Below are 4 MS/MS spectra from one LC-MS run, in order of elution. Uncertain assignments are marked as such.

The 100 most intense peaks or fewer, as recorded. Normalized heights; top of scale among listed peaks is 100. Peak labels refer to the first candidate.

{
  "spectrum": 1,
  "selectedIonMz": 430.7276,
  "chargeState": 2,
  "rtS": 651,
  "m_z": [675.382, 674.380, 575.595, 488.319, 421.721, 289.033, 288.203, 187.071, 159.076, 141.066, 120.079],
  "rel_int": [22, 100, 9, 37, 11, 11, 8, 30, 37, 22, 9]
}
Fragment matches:
- y_2 +IR, 288.203
- y_4 +SL, 488.319
- y_6 +GE, 674.380
- b_2 +GE, 187.071
- a_2, 159.076
- precursor-H2O^2, 421.721
- y_6 iso1, 675.382
Proposed peptide: GEGESLIR, good, 90%
Theoretical neutral mass: 859.4399 Da; Error: +0.8 ppm; Bonds covered: 3 of 7; Source protein: Chaperone protein ClpB (clpB, A0A4P9C3N4); Location: 529-536

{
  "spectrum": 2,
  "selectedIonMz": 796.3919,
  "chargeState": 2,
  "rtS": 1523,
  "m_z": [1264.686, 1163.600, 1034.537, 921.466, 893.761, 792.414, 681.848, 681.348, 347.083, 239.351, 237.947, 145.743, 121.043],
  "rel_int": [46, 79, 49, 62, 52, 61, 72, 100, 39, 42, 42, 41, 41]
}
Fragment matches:
- y_6, 792.414
- y_7 +E, 921.466
- y_8 +L, 1034.537
- y_9 +E, 1163.600
- y_11^2 +PT, 681.348
- y_11^2 iso1, 681.848
Proposed peptide: ETPTELEFEQIQK, good, 90%
Theoretical neutral mass: 1590.7777 Da; Error: -5.3 ppm; Bonds covered: 5 of 12; Source protein: Transcription termination/antitermination protein NusG (nusG, A0A4P9CEV2); Location: 164-176

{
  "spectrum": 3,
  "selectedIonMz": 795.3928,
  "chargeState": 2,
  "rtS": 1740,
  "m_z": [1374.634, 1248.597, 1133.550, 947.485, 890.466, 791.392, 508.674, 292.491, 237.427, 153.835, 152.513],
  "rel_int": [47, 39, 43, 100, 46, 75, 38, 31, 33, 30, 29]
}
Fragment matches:
- y_7, 791.392
- y_8 +V, 890.466
- y_9 +G, 947.485
- y_10 +W, 1133.550
- y_11 +D, 1248.597
Proposed peptide: EVIDWGVSETEGIR, good, 90%
Theoretical neutral mass: 1588.7733 Da; Error: -1.4 ppm; Bonds covered: 5 of 13; Source protein: Prephenate dehydrogenase (CPZ25_013970, A0A4P9CC05); Location: 50-63

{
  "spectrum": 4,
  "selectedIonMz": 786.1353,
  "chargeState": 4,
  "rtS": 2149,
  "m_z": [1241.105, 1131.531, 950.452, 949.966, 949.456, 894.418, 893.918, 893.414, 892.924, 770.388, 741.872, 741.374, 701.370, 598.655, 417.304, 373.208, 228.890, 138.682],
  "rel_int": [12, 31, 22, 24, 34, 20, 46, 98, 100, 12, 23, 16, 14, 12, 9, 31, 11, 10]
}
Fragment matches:
- y_3 +PEK, 373.208
- y_7, 701.370
- y_12, 1131.531
- b_13^2, 741.374
- b_16^2 +GMD, 892.924
- b_17^2 +I, 949.456
- b_13^2 iso1, 741.872
- b_17^2 iso1, 949.966
Proposed peptide: DANFKGENIHILEGMDILGGSNDGIGTPEK, tentative, 60%

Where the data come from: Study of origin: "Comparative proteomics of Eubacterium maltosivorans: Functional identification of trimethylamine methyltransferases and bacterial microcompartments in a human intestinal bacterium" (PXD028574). Taxon: Eubacterium maltosivorans. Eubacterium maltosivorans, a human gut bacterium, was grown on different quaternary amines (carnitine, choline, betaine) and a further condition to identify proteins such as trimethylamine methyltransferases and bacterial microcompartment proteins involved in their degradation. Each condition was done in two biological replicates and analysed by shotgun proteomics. Protein cleavage by trypsin. Spectra from Orbitrap Exploris 480, fragmentation method HCD.